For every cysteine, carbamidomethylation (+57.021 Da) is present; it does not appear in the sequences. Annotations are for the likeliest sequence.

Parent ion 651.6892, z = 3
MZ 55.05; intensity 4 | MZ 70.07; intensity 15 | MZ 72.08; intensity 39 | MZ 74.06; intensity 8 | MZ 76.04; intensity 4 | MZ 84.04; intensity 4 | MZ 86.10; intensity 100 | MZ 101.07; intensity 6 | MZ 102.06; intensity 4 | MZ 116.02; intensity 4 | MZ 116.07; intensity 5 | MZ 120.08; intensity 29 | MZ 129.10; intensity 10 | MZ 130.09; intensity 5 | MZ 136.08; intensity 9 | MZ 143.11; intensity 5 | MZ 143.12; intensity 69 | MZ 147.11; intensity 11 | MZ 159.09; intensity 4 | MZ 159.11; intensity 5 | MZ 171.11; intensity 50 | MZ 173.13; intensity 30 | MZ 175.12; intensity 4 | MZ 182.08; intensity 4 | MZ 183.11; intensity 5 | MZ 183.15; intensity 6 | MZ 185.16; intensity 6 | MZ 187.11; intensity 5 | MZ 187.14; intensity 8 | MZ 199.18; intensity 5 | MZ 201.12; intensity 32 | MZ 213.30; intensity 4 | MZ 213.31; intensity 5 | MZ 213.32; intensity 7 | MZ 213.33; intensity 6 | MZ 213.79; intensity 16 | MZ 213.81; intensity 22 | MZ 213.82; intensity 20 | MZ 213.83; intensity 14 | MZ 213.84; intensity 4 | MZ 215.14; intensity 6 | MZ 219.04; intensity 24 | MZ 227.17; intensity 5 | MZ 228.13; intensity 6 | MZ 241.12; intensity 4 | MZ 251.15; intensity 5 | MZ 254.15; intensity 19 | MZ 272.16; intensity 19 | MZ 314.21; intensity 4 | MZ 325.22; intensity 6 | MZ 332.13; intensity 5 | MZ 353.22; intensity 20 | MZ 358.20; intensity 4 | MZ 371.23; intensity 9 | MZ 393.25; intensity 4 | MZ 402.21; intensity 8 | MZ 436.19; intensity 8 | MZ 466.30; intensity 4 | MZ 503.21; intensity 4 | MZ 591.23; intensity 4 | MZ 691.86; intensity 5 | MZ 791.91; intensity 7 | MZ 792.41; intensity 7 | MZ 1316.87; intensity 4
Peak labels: y1 (147.11); y1(2+) (74.06); y3 (436.19); y11(2+) (691.86); y13(2+) (791.91); b2 (171.11); b3 (272.16); b4 (371.23); y1-18 (129.10); y1-17 (130.09); b3-18 (254.15); b4-18 (353.22); b5-18 (466.30); a2 (143.12); VT-28 internal (173.13); VT-18 internal (183.11); LL-28 internal (199.18); VT internal (201.12); LL internal (227.17); NL internal (228.13); IH internal (251.15); TVI internal (314.21); V immonium (72.08); E-18 immonium (84.04); L/I immonium (86.10); Q immonium (101.07); E immonium (102.06); y13(2+) M+1 (792.41)
Putative peptide: AVTVISLDQIHNLLCEK (0.90)
Modifications: only the fixed ones; Bonds covered: 6 of 16; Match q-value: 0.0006; From protein: DUF1688-domain-containing protein (CNAG_01567, J9VTJ0); Residues: 374-390; Protein's organism: Cryptococcus neoformans; Order not fixed by the main ion series: A1-V2, I5-S6, L7-L14, C15-E16

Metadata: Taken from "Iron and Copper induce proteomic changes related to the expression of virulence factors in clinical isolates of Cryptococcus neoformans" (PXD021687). The sample derives from Cryptococcus neoformans VNI. Experimental condition: strain: clinical isolate 2807 (VNI); material: cytoplasmic protein extract of yeast cells; medium: minimal medium. The digestion used trypsin. Analysis was carried out on Q Exactive HF.